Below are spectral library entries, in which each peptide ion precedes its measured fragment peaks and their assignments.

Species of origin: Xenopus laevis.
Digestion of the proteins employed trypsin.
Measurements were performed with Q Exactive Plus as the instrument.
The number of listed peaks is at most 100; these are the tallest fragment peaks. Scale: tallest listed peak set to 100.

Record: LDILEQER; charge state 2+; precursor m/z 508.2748
72.081=4;
84.081=3;
86.097=100 "immonium L/I";
102.055=2 "immonium E";
120.081=2;
129.102=2;
147.112=2;
157.133=2;
158.092=2 "y1-NH3";
159.091=2;
175.118=10 "y1";
183.112=6;
199.180=6 "internal IL-CO";
201.123=13 "a2";
215.138=7 "internal LE-CO";
227.174=3 "internal IL";
229.117=17 "b2";
243.133=9 "internal LE";
296.197=1;
304.162=2 "y2";
342.202=6 "b3";
410.887=2;
415.192=2 "y3-NH3";
432.219=9 "y3";
488.279=2;
543.247=3 "y4-H2O";
561.260=23 "y4";
674.344=33 "y5";
773.431=4;
787.425=17 "y6";
902.454=16 "y7"
How sure: 99%

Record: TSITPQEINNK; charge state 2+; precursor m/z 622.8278
86.097=100 "immonium L/I";
101.071=4 "immonium Q";
116.070=3;
129.102=8 "y1-H2O";
143.081=3;
161.091=18 "a2";
171.076=3 "b2-H2O";
187.143=12 "internal IT-CO";
189.086=44 "b2";
201.123=4 "internal SI";
215.138=34 "internal IT";
226.118=12 "internal PQ";
261.155=5 "y2";
272.124=3;
284.159=50 "b3-H2O";
302.170=23 "b3";
355.162=16 "internal PQE";
358.170=4 "y3-NH3";
375.197=24 "y3";
385.207=4 "b4-H2O";
403.218=21 "b4";
413.207=8 "y7-NH3^2";
421.720=51 "y7^2";
456.205=3 "internal TPQE";
468.244=10 "internal PQEI";
472.247=5 "y8^2";
488.278=17 "y4";
519.101=3;
524.270=3;
569.287=4;
582.285=10 "internal PQEIN";
617.322=14 "y5";
745.377=9 "y6";
807.388=3;
825.407=11 "y7-NH3";
842.435=100 "y7";
943.482=32 "y8";
1056.560=5 "y9"
How sure: 99%